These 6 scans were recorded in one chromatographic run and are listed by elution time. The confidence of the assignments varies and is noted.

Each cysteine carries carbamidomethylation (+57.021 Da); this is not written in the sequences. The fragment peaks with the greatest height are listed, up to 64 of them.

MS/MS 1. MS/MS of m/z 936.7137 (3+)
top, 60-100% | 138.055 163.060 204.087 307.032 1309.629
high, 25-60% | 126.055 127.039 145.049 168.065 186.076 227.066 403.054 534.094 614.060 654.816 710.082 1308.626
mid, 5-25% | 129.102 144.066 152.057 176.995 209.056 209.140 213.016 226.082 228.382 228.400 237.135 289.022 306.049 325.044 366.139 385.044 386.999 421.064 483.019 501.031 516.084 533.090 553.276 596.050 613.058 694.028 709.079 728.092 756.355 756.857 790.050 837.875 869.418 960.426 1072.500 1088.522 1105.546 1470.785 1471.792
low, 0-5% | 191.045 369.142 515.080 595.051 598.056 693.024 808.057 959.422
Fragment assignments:
869.418 → y(7)
237.135 → b(2)
959.422 → b(8)
129.102 → y(1)-H2O
209.140 → a(2)
138.055 → ox HexNAc fragment
144.066 → ox HexNAc fragment
168.065 → ox HexNAc-2H2O
186.076 → ox HexNAc-H2O
204.087 → ox HexNAc
366.139 → ox HexHexNAc
553.276 → Y0++
654.816 → Y1++
756.355 → Y2++
1105.546 → Y0
1308.626 → Y1
756.857 → Y2++ isotope
1309.629 → Y1 isotope
Peptide: HVICTSFN[+1702.5813]K
Reliability: 0.90

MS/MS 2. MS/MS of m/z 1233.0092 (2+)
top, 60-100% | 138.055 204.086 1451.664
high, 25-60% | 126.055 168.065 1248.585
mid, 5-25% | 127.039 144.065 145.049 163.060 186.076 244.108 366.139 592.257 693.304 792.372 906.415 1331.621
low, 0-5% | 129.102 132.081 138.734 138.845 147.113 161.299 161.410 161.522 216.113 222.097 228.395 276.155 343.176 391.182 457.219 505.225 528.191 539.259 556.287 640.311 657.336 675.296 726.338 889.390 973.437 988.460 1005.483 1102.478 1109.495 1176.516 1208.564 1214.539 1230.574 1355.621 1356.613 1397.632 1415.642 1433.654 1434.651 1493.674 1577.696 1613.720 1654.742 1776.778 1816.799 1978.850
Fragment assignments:
147.113 → y(1)
276.155 → y(2)
391.182 → y(3)
505.225 → y(4)
592.257 → y(5)
693.304 → y(6)
792.372 → y(7)
906.415 → y(8)
1005.483 → y(9)
244.108 → b(2)
343.176 → b(3)
457.219 → b(4)
556.287 → b(5)
657.336 → b(6)
973.437 → b(9)
1102.478 → b(10)
129.102 → y(1)-H2O
675.296 → y(6)-H2O
889.390 → y(8)-NH3
988.460 → y(9)-NH3
539.259 → b(5)-NH3
640.311 → b(6)-NH3
216.113 → a(2)
138.055 → ox HexNAc fragment
144.065 → ox HexNAc fragment
168.065 → ox HexNAc-2H2O
186.076 → ox HexNAc-H2O
204.086 → ox HexNAc
366.139 → ox HexHexNAc
528.191 → ox Hex2HexNAc
726.338 → Y1++
1248.585 → Y0
1451.664 → Y1
1654.742 → Y2
1816.799 → Y3
1978.850 → Y4
Peptide: GWVN[+1216.4229]VTSNDEK
Reliability: 0.90

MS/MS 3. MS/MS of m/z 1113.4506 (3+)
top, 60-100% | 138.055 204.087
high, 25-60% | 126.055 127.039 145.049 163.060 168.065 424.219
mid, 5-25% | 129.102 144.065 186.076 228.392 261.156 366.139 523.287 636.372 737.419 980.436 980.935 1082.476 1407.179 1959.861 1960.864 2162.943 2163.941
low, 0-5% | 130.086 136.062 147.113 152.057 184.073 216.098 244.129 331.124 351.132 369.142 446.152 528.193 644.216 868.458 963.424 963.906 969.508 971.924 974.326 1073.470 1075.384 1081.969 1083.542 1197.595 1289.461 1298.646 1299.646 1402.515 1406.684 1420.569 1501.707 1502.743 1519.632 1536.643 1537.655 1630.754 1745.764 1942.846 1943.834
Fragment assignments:
147.113 → y(1)
261.156 → y(2)
424.219 → y(3)
523.287 → y(4)
636.372 → y(5)
737.419 → y(6)
868.458 → y(7)
969.508 → y(8)
1083.542 → y(9)
1197.595 → y(10)
1298.646 → y(11)
216.098 → b(2)
331.124 → b(3)
446.152 → b(4)
1536.643 → b(14)
129.102 → y(1)-H2O
130.086 → y(1)-NH3
244.129 → y(2)-NH3
644.216 → b(6)-H2O
974.326 → b(9)-NH3
1075.384 → b(10)-NH3
1519.632 → b(14)-NH3
138.055 → ox HexNAc fragment
144.065 → ox HexNAc fragment
168.065 → ox HexNAc-2H2O
186.076 → ox HexNAc-H2O
204.087 → ox HexNAc
366.139 → ox HexHexNAc
528.193 → ox Hex2HexNAc
980.436 → Y0++
1081.969 → Y1++
1959.861 → Y0
2162.943 → Y1
980.935 → Y0++ isotope
1299.646 → y(11) isotope
1537.655 → b(14) isotope
1960.864 → Y0 isotope
2163.941 → Y1 isotope
Peptide: TNDDSETN[+1378.4757]NTMTLVYNK
Reliability: 0.90

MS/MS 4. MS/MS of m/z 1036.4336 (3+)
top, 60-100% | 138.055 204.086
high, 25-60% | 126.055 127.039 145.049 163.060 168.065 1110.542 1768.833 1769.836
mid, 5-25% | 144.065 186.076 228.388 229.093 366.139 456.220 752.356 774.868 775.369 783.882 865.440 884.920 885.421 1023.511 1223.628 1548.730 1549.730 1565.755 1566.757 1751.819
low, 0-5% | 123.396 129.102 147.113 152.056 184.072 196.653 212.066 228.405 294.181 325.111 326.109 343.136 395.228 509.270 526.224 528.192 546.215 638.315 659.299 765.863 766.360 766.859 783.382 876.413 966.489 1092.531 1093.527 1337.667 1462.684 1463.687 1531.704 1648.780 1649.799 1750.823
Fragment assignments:
147.113 → y(1)
294.181 → y(2)
395.228 → y(3)
509.270 → y(4)
638.315 → y(5)
752.356 → y(6)
865.440 → y(7)
966.489 → y(8)
1023.511 → y(9)
1110.542 → y(10)
1223.628 → y(11)
1337.667 → y(12)
229.093 → b(2)
343.136 → b(3)
456.220 → b(4)
129.102 → y(1)-H2O
1092.531 → y(10)-H2O
212.066 → b(2)-NH3
326.109 → b(3)-NH3
526.224 → b(5)-NH3
138.055 → ox HexNAc fragment
144.065 → ox HexNAc fragment
168.065 → ox HexNAc-2H2O
186.076 → ox HexNAc-H2O
204.086 → ox HexNAc
366.139 → ox HexHexNAc
528.192 → ox Hex2HexNAc
783.382 → Y0++
884.920 → Y1++
1565.755 → Y0
1768.833 → Y1
783.882 → Y0++ isotope
885.421 → Y1++ isotope
1093.527 → y(10)-H2O isotope
1566.757 → Y0 isotope
1769.836 → Y1 isotope
Peptide: NNN[+1540.5285]ISGTLNENTFK isolated at M+1
Reliability: 0.90
From protein: SFRICE_040026 (SFRICE_040026, A0A2H1WNK9)

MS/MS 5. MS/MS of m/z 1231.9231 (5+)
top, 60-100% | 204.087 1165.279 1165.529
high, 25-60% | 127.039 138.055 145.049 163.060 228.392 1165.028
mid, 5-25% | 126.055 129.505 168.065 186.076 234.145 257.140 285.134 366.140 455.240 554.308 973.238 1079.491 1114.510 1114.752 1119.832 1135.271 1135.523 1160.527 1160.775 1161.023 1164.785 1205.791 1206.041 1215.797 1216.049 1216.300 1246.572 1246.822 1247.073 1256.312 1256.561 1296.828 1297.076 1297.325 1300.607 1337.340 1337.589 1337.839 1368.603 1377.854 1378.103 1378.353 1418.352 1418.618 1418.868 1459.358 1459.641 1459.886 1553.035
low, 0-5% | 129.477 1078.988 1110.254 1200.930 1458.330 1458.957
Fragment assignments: none
Peptide: no reliable match

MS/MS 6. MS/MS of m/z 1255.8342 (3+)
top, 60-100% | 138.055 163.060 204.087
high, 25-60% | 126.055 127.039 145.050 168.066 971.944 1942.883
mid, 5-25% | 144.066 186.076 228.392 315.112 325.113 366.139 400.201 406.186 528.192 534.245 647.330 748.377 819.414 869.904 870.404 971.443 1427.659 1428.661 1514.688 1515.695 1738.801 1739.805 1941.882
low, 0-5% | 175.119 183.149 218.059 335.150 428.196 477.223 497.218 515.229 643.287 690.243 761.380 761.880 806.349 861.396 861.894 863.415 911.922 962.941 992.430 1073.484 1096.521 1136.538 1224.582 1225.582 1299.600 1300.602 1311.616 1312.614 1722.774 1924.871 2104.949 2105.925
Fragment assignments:
175.119 → y(1)
335.150 → y(2)
406.186 → y(3)
477.223 → y(4)
534.245 → y(5)
647.330 → y(6)
748.377 → y(7)
819.414 → y(8)
1096.521 → y(10)
1224.582 → y(12)
1311.616 → y(13)
761.380 → y(15)++
218.059 → b(2)
315.112 → b(3)
428.196 → b(4)
515.229 → b(5)
643.287 → b(7)
806.349 → b(8)
497.218 → b(5)-H2O
400.201 → a(4)
138.055 → ox HexNAc fragment
144.066 → ox HexNAc fragment
168.066 → ox HexNAc-2H2O
186.076 → ox HexNAc-H2O
204.087 → ox HexNAc
366.139 → ox HexHexNAc
528.192 → ox Hex2HexNAc
869.904 → Y0++
971.443 → Y1++
1738.801 → Y0
1941.882 → Y1
761.880 → y(15)++ isotope
870.404 → Y0++ isotope
971.944 → Y1++ isotope
1225.582 → y(12) isotope
1312.614 → y(13) isotope
1739.805 → Y0 isotope
1942.883 → Y1 isotope
Peptide: CGPLSGAYN[+2026.6870]ATLGAACR
Reliability: 0.90

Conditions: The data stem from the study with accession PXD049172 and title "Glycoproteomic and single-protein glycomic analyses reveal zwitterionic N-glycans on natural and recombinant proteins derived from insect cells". The study's record names Spodoptera frugiperda and Trichoplusia ni. Sample conditions: strain: Sf9; material: whole cell lysate; medium: IPL-41 medium without additives; time: 4 days; extract: tryptic glycopeptides, IP-HILIC enriched; fraction: IP-HILIC fraction 37. The proteins had been digested by trypsin. Acquisition instrument: Orbitrap Exploris 480.